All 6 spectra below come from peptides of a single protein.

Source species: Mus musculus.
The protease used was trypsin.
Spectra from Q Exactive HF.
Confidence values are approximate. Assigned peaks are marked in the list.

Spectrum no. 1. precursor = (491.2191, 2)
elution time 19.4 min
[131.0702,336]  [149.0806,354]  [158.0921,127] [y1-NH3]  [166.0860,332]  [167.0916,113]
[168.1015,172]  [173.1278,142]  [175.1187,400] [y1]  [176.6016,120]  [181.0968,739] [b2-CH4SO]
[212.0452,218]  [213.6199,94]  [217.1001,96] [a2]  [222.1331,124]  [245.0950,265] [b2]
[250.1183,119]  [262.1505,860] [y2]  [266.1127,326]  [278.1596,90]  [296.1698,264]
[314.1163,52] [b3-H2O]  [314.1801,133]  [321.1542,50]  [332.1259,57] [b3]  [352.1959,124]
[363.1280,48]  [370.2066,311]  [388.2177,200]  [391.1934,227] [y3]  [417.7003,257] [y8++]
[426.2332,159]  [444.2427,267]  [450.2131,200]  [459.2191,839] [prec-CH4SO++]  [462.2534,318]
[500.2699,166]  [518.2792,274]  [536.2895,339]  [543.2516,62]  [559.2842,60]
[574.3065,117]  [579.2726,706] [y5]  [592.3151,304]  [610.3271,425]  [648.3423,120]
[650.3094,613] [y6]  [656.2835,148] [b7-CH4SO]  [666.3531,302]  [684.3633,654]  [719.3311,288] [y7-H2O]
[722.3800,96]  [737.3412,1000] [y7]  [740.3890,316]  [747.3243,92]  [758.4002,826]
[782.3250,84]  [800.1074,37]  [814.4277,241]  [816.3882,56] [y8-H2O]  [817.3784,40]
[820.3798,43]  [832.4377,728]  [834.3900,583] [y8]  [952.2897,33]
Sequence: M[Oxidation]PSASTESR
Assignment confidence: 0.99

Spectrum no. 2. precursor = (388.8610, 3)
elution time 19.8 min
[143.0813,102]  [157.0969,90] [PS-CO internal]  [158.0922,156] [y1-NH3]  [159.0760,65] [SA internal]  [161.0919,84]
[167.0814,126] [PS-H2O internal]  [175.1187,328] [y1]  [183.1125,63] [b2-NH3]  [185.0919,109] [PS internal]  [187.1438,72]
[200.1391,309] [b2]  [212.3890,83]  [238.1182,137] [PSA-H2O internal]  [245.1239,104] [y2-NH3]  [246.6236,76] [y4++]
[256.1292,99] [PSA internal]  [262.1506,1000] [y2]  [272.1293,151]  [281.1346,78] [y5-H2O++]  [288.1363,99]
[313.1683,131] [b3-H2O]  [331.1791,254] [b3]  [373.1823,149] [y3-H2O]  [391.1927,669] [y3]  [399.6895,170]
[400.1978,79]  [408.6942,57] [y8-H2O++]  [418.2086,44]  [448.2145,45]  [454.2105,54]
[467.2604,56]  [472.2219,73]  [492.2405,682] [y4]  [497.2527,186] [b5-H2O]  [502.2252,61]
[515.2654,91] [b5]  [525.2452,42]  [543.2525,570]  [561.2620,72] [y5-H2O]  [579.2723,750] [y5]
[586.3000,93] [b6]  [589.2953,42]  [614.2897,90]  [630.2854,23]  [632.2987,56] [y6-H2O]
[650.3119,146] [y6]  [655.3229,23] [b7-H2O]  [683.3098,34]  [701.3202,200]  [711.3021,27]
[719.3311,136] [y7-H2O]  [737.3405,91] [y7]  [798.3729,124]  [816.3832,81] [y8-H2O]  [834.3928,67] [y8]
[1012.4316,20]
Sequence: AKMPSASTESR
Assignment confidence: 0.99

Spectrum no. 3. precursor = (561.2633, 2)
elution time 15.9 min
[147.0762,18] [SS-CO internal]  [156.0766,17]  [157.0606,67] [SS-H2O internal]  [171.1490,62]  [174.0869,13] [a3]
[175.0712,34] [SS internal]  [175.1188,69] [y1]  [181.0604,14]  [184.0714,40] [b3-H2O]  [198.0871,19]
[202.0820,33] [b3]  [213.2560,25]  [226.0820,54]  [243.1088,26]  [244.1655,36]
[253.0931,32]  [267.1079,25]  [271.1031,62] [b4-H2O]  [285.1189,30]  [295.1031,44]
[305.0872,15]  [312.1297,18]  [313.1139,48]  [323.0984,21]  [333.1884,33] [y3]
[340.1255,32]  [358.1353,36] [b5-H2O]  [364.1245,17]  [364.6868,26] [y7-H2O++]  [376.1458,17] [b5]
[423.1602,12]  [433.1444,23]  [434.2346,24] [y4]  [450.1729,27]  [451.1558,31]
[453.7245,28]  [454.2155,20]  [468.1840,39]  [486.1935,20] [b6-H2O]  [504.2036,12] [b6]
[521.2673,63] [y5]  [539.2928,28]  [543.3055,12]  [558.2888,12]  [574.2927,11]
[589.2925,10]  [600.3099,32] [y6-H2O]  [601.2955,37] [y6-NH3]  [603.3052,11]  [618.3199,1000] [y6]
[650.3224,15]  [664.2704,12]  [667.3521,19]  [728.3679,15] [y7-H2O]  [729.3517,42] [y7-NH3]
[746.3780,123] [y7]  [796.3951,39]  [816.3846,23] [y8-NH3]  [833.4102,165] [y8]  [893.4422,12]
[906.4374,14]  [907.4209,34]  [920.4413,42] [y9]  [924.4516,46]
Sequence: GGSSSQPSTSAR
Assignment confidence: 0.99

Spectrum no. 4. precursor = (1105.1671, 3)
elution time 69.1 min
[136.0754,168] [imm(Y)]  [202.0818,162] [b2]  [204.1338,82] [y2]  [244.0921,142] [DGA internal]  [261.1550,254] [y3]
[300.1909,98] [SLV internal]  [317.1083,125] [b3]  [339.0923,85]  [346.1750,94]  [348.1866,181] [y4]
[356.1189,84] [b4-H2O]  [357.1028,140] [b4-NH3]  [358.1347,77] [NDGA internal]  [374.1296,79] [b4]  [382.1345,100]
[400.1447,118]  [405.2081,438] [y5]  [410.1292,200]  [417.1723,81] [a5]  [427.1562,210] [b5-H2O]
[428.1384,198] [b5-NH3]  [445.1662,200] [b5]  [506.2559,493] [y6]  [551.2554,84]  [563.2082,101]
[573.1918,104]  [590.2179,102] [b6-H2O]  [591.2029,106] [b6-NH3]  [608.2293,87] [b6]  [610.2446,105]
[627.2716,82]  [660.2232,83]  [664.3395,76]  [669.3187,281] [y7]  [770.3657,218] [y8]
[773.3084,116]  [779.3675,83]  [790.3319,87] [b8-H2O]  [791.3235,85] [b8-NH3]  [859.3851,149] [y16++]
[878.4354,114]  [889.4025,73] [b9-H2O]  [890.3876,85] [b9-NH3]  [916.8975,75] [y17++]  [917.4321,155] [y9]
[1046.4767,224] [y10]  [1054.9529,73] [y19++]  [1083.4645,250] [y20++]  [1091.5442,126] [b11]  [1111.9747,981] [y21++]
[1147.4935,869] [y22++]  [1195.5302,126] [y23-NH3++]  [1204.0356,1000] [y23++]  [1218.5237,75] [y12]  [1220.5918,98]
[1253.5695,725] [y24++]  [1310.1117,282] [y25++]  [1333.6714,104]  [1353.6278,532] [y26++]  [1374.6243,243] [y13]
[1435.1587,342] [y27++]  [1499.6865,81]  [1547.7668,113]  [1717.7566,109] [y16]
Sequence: SNDGAYSLVLAGGFEDEVDRGDEFTYTGSGGK
Assignment confidence: 0.99
Probable co-eluting peptide: LGEHNIDVLEGNEQFINAAK (2+, m/z 1106.06): b5 551.26, b6 664.34, b7 779.37, b8 878.44, y11 1220.59, y12 1333.67, y14 1547.77

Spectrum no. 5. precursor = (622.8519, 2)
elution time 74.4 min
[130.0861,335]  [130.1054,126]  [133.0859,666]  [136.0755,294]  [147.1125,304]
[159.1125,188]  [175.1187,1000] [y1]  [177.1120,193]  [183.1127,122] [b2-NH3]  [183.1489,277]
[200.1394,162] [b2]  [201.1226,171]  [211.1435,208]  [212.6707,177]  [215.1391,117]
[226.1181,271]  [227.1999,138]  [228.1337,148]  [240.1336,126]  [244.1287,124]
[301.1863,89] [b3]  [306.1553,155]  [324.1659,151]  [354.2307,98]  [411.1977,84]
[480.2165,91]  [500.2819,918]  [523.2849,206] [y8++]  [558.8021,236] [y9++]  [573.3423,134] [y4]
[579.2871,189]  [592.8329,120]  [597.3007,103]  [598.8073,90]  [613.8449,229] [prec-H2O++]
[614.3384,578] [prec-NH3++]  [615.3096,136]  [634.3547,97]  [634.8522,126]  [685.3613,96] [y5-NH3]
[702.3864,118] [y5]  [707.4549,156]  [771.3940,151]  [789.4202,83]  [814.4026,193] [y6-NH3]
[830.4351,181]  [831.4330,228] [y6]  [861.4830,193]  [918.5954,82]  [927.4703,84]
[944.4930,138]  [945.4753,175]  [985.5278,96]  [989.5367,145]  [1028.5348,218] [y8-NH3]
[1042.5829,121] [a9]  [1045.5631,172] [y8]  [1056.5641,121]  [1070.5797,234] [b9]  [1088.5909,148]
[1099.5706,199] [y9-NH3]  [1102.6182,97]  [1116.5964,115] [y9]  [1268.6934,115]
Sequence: KATIEELRER
Assignment confidence: 0.99

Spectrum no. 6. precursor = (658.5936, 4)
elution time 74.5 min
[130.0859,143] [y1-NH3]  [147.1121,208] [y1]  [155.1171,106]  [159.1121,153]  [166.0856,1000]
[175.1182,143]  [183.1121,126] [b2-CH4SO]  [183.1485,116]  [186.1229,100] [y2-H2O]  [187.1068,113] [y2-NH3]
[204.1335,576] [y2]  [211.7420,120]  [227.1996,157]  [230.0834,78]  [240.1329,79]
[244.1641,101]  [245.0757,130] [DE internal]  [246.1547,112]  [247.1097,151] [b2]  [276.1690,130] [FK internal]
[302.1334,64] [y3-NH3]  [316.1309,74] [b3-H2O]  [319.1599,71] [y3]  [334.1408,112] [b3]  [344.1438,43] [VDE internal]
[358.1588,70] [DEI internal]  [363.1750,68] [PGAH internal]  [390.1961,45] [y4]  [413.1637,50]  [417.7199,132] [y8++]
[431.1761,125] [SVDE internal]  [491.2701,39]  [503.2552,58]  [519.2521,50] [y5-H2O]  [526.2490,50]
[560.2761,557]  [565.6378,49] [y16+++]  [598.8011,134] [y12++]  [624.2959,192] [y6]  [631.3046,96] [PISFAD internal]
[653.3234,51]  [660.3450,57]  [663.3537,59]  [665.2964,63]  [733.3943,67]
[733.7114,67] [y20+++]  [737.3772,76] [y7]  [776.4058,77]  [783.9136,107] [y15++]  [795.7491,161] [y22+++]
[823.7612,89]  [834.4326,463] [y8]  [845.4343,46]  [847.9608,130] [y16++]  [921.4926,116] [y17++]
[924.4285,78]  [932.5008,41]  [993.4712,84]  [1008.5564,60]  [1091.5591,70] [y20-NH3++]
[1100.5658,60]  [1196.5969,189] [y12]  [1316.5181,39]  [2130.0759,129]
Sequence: VM[Oxidation]SVDEIFKIEKPGAHPISFADGK
Assignment confidence: 0.99

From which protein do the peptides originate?
E3 ubiquitin-protein ligase UHRF2 (Uhrf2, Q7TMI3).

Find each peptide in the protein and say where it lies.
KATIEELRER (22-31), GGSSSQPSTSAR (106-117), VMSVDEIFKIEKPGAHPISFADGK (300-323), AKMPSASTESR (414-424), MPSASTESR (416-424), SNDGAYSLVLAGGFEDEVDRGDEFTYTGSGGK (483-514).

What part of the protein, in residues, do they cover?
Covered residues: 89/803 (11%).